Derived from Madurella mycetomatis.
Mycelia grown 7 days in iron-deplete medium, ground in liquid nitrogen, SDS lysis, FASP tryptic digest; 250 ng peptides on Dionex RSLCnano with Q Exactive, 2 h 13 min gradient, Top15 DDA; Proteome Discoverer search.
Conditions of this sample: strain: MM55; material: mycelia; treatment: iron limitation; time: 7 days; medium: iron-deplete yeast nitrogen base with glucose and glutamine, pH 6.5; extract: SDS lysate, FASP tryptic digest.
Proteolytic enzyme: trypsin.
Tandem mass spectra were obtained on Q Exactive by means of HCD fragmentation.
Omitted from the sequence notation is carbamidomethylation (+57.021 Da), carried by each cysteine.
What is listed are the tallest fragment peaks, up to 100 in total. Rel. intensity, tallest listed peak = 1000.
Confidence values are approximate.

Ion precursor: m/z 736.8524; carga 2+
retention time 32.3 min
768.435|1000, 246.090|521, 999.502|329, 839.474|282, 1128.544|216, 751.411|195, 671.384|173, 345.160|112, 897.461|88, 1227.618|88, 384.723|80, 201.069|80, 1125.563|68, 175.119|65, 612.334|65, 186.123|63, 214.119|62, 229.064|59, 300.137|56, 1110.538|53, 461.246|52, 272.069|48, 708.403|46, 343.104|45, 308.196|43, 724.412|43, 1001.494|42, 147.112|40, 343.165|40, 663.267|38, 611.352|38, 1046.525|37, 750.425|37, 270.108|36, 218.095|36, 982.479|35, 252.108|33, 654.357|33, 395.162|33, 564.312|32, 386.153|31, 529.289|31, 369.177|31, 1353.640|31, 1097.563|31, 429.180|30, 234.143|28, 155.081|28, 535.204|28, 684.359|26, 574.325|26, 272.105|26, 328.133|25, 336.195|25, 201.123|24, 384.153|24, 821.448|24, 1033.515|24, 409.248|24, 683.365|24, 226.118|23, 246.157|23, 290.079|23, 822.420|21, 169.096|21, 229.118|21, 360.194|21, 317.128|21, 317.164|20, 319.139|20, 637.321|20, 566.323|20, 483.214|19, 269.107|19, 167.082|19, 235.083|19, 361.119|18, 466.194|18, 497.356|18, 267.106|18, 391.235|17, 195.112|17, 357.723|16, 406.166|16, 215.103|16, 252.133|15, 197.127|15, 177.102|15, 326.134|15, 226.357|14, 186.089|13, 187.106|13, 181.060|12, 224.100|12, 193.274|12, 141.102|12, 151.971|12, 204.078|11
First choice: MNVECAPPLTNAR
Est. probability: 99%
Mods: only the fixed ones; Calculated monoisotopic mass: 1471.6912 Da; Mass error: -0.6 ppm; Bonds covered: 11 of 12; Precursor neutral mass: 1471.690 Da; Stretches of unproven order: M1-N2
Assignments: {"int. AP-CO": 141.102, "int. AP": 169.096, "y1": 175.119, "int. NA": 186.089, "int. NV-CO": 186.123, "int. PP": 195.112, "int. VE-CO": 201.123, "int. NV": 214.119, "a2": 218.095, "b2-NH3": 229.064, "int. VE": 229.118, "b2": 246.090, "y2": 246.157, "int. EC-H2O": 272.069, "int. EC": 290.079, "int. PPL": 308.196, "a3": 317.164, "b3-NH3": 328.133, "y6²⁺": 336.195, "int. ECA-H2O": 343.104, "b3": 345.160, "y3": 360.194, "int. ECA": 361.119, "y7²⁺": 384.723, "y4": 461.246, "y5": 574.325, "y6-NH3": 654.357, "y6": 671.384, "y7-H2O": 750.425, "y7-NH3": 751.411, "y7": 768.435, "y8": 839.474, "y9-NH3": 982.479, "y9": 999.502, "y10-H2O": 1110.538, "y10": 1128.544, "y11": 1227.618}